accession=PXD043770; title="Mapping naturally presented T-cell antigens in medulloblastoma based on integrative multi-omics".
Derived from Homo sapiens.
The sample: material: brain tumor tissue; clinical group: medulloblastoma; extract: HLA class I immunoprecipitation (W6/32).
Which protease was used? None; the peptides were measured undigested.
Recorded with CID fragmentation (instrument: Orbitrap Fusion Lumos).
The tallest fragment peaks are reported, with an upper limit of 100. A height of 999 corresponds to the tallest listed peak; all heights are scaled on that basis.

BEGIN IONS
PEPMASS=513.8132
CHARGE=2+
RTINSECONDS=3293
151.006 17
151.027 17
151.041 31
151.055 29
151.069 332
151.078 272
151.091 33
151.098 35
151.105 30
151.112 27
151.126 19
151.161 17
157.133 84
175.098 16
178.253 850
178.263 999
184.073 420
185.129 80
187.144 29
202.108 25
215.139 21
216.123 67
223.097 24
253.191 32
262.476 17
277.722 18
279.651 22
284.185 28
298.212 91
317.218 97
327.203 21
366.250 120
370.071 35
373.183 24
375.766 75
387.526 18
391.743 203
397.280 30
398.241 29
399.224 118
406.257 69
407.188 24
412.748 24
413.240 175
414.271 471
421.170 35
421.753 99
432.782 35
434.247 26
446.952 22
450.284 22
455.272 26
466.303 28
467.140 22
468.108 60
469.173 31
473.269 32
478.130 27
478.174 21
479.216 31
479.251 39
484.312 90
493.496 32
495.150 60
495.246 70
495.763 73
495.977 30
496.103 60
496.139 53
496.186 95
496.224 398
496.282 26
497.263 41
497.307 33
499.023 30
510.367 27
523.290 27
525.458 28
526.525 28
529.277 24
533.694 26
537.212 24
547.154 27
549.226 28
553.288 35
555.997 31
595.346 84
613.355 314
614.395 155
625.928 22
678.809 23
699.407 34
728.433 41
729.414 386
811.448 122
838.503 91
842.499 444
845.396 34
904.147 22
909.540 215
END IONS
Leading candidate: ALLDVTPKAV
Confidence: 0.99
PTMs: none
Formula: C47H83N11O14
Mass error: -0.2 ppm
Share of listed intensity explained: 30%
Backbone bonds with an ion: 7 of 9
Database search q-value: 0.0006
Protein's organism: Homo sapiens
Residues whose order the peaks leave open: A1-L2, V5-T6
Peak assignments:
mz,ion
414.271,y_4
842.499,y_8
729.414,y_7
613.355,b_6
909.540,b_9
413.240,b_4
421.753,y_8++
317.218,y_3
838.503,b_8
298.212,b_3
595.346,b_6-H2O
157.133,a_2
185.129,b_2
497.307,y_5-H2O
398.241,TPKA internal
455.272,b_9++
412.748,y_8-H2O++
327.203,TPK internal